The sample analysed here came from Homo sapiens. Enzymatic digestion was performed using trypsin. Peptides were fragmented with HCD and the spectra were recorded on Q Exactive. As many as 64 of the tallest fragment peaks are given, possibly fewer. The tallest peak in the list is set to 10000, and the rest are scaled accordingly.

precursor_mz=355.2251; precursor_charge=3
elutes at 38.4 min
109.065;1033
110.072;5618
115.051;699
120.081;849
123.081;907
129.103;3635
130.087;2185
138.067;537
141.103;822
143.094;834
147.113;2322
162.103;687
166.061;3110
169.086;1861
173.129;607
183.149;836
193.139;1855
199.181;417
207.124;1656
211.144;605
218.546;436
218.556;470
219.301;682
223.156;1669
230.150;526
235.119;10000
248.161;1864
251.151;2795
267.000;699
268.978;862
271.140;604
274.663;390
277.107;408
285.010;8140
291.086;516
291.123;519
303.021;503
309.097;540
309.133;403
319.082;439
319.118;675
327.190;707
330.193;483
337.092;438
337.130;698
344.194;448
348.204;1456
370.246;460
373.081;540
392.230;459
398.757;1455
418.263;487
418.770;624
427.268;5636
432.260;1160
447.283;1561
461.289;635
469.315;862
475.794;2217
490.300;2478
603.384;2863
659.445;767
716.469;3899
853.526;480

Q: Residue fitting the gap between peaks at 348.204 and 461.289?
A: The gap is 113.085, which matches leucine or isoleucine (L/I), residue mass 113.084.

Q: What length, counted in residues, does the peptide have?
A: A total of 8 residues.

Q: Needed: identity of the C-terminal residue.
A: That is lysine (K).

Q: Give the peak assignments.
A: 110.07 -> immonium H, 129.10 -> y1-H2O, 130.09 -> y1-NH3, 147.11 -> y1, 183.15 -> a2, 211.14 -> b2, 230.15 -> y2-H2O, 248.16 -> y2, 330.19 -> b3-H2O, 348.20 -> b3, 418.26 -> y6-H2O++, 427.27 -> y6++, 461.29 -> b4, 469.32 -> LLK(+114.04) internal, 475.79 -> y7++, 490.30 -> y3, 603.38 -> y4, 716.47 -> y5, 853.53 -> y6

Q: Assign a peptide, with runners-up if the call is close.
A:
1. LPHLLK(+114.04)TK	high, 99%

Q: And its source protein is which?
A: E3 ubiquitin-protein ligase RNF123 (RNF123, Q5XPI4), residues 986 to 993.

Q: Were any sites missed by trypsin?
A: Missed cleavages: none.

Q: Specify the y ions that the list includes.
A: y1, y2, y3, y4, y5, y6 and y7.